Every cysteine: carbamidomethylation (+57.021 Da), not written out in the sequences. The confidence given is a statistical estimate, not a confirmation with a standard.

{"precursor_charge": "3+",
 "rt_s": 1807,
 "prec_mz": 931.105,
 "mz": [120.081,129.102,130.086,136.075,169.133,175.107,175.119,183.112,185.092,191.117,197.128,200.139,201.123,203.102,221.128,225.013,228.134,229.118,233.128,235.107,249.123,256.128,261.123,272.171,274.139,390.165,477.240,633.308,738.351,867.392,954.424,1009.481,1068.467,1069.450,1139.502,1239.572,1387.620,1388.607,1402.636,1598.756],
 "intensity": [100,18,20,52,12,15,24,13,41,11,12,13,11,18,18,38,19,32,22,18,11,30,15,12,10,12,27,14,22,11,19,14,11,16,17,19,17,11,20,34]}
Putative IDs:
- IDFSPYENLNPVYTEYNVGHYTR (0.90)
Modifications: none
Calculated mass: 2790.2926 Da
Bonds covered: 7 of 22
From protein: Putative first small heat shock protein (Hsp1, Q1Q6Q2)
Position in protein: 74-96
Interpreted peaks: 175.119 (y1 +R), 633.308 (y5), 1009.481 (y8 +YNV), 1239.572 (y10 +TE), 1402.636 (y11 +Y), 1598.756 (y13 +PV), 229.118 (b2 +ID), 201.123 (a2), 390.165 (int(PYE)), 120.081 (Imm-F), 136.075 (Imm-Y)

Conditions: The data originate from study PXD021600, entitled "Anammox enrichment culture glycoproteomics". Species listed for the study: Candidatus Kuenenia stuttgartensis and Candidatus Brocadia sapporoensis. Recorded for this sample: material: enrichment culture biomass. The enzyme used for digestion was trypsin. Instrument and fragmentation method: Q Exactive, HCD.